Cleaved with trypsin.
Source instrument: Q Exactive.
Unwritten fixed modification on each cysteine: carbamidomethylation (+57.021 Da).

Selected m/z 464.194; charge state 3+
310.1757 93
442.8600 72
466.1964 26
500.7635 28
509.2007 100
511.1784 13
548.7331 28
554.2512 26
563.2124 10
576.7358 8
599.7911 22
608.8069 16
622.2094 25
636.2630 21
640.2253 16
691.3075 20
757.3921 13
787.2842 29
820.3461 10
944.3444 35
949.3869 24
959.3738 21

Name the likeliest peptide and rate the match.
M[+15.9949]FFEEHEDYK
Chance of being right: 0.99

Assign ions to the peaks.
mz,ion
310.1757,y2
442.8600,parent-CH4SO^3
466.1964,y7-H2O^2
511.1784,internal EHED
548.7331,y8^2
554.2512,y4
636.2630,b5-CH4SO
691.3075,y5
820.3461,y6
949.3869,y7

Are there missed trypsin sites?
No, none.

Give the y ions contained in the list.
y2, y4, y5, y6, y7 and y8.